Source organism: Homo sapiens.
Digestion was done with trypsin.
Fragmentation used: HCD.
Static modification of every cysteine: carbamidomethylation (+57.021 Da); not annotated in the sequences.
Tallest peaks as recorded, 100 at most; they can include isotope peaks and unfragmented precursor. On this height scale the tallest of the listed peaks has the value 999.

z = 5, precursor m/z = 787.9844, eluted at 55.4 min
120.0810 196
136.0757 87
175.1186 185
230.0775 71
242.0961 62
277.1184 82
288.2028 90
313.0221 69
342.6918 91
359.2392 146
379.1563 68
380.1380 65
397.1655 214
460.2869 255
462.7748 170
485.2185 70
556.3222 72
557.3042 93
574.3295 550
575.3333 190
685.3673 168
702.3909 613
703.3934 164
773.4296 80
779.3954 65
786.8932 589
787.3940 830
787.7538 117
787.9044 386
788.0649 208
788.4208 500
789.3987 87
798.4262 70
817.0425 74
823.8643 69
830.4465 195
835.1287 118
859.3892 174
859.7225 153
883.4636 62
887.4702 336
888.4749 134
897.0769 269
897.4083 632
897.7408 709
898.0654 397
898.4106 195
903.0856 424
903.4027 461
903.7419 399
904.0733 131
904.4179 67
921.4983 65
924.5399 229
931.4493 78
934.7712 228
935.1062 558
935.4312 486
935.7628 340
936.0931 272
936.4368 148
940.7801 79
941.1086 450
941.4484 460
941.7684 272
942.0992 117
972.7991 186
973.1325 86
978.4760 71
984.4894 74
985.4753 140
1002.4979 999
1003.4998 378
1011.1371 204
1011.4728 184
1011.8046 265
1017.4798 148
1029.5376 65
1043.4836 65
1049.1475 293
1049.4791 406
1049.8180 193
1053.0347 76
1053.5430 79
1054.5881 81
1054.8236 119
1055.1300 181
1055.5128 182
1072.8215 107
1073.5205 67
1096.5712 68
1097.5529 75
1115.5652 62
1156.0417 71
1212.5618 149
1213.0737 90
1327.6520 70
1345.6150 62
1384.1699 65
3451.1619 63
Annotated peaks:
mz,ion
175.1186,y1
288.2028,y2
359.2392,y3
460.2869,y4
574.3295,y5
702.3909,y6
773.4296,y7
830.4465,y8
887.4702,y9
1002.4979,y10
1115.5652,y11
921.4983,y17(2+)
397.1655,b3
903.0856,b22(3+)
940.7801,b23(3+)
978.4760,b24(3+)
1054.8236,b27(3+)
556.3222,y5-H2O
557.3042,y5-NH3
685.3673,y6-NH3
342.6918,y6-H2O(2+)
984.4894,y10-H2O
985.4753,y10-NH3
1097.5529,y11-H2O
242.0961,b2-H2O
379.1563,b3-H2O
380.1380,b3-NH3
1345.6150,b22-NH3(2+)
230.0775,internal DGG
120.0810,imm. F
136.0757,imm. Y
575.3333,y5 M+1
703.3934,y6 M+1
888.4749,y9 M+1
941.1086,b23(3+) M+1
941.4484,b23(3+) M+2
1003.4998,y10 M+1
Match: QMHPDIESERYMQSFDVERLTNILDGGAQNTALR selected as M+1 - 85%
Mods: none
Calculated monoisotopic mass: 3933.8738 Da
Matched intensity: 36%
Bonds covered: 14 of 33
From protein: Peroxisomal acyl-coenzyme A oxidase 2 (ACOX2, Q99424)
Location: 17-50
Protein's organism: Homo sapiens
Neutral mass: 3934.886 Da (M+1 peak)
Order not fixed by the main ion series: Q1-H3, P4-V17, E18-N22